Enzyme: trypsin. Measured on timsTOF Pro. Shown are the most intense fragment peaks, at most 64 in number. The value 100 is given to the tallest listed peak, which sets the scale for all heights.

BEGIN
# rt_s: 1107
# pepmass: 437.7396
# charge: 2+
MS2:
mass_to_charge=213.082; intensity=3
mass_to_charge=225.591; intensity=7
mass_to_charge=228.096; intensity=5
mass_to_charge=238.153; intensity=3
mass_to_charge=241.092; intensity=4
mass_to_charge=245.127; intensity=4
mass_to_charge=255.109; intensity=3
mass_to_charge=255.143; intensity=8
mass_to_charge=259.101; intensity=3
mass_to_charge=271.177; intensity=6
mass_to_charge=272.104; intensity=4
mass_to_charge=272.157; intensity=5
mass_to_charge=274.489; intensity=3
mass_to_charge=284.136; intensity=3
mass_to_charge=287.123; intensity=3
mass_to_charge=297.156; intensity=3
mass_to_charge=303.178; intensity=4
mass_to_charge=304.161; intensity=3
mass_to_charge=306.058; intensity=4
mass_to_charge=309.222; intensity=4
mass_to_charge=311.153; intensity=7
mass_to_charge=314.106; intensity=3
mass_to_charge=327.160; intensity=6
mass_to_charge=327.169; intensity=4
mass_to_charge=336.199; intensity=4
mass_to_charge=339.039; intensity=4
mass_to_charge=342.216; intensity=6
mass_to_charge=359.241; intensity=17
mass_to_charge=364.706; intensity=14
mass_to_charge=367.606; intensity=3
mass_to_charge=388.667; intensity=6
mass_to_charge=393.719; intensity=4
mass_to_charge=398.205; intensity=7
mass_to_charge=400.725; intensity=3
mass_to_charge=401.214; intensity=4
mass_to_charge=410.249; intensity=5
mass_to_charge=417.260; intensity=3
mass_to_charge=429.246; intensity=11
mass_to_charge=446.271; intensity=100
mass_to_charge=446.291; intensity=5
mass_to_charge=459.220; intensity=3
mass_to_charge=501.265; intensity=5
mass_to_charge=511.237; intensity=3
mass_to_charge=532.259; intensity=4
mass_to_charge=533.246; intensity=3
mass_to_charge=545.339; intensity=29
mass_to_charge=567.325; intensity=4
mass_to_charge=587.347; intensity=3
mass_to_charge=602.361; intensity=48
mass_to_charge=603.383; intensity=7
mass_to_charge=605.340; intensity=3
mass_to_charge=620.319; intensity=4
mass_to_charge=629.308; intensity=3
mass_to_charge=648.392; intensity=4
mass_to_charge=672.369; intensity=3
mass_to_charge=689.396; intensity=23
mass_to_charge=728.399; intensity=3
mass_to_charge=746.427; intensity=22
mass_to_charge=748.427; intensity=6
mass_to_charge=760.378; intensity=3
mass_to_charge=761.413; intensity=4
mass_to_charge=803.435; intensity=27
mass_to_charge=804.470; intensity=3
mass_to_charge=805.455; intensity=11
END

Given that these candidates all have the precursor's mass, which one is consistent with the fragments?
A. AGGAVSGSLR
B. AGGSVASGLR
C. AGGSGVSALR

C - AGGSGVSALR. The b and y ions that match come to 3 for A, 4 for B and 6 for C.

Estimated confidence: 99%
Annotated peaks: 255.109 -> b4-18 | 271.177 -> y2-17 | 336.199 -> y7-18^2+ | 342.216 -> y3-17 | 359.241 -> y3 | 364.706 -> y8-18^2+ | 429.246 -> y4-17 | 446.271 -> y4 | 545.339 -> y5 | 602.361 -> y6 | 672.369 -> y7-17 | 689.396 -> y7 | 728.399 -> y8-18 | 803.435 -> y9